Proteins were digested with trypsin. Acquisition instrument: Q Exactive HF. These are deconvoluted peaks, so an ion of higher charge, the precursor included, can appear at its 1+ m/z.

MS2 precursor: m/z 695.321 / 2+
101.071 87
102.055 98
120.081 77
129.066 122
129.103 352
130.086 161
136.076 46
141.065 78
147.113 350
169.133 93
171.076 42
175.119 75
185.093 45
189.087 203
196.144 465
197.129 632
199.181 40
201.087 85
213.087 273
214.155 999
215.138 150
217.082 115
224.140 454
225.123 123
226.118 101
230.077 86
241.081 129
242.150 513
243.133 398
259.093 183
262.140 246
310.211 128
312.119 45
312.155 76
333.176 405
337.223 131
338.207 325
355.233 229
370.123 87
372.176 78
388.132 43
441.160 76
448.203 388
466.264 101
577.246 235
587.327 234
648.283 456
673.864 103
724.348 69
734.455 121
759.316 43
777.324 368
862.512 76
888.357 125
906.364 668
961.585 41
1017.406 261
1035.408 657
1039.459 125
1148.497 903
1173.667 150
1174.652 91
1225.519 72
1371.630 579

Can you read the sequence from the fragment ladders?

From precursor m/z 695.321 and charge 2+, the neutral mass comes to 1388.627 Da.

y series, read from the C-terminus, beginning at water plus a proton (19.018):
y1 147.113: +128.095 = K
y2 262.140: +115.027 = D
y3 333.176: +71.036 = A
y4 448.203: +115.027 = D
y5 577.246: +129.043 = E
y6 648.283: +71.037 = A
y7 777.324: +129.041 = E
y8 906.364: +129.040 = E
y9 1035.408: +129.044 = E
y10 1148.497: +113.089 = L/I
MH+ exceeds the last y ion by 241.14, corresponding to a gap (could be L/I + Q, in either order)

Beginning at a proton (1.007), read the b ions from the N-terminus:
b2 242.150: +241.143 = a gap (could be L/I + Q, in either order)
b3 355.233: +113.083 = L/I

The steps fix [241.143]LEEEAEDADK, where a mass stands for residues that they leave open. I and L are not distinguished.

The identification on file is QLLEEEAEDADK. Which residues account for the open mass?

241.143 = QL (calculated 241.143)
Total: 1388.631 Da calculated, 1388.627 Da from the precursor.

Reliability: secure
Ions assigned: 101.071 = a1; 102.055 = imm(E); 129.103 = y1-H2O; 130.086 = y1-NH3; 147.113 = y1; 201.087 = int(EA); 214.155 = a2; 215.138 = int(LE-CO); 224.140 = b2-H2O; 225.123 = b2-NH3; 241.081 = int(EE-H2O); 242.150 = b2; 243.133 = int(LE); 259.093 = int(EE); 262.140 = y2; 333.176 = y3; 337.223 = b3-H2O; 338.207 = b3-NH3; 355.233 = b3; 370.123 = int(EEE-H2O); 372.176 = int(LEE); 388.132 = int(EEE); 448.203 = y4; 466.264 = b4-H2O; 577.246 = y5; 648.283 = y6; 724.348 = b6-H2O; 759.316 = y7-H2O; 777.324 = y7; 888.357 = y8-H2O; 906.364 = y8; 1017.406 = y9-H2O; 1035.408 = y9; 1039.459 = b9-H2O; 1148.497 = y10; 1225.519 = b11-H2O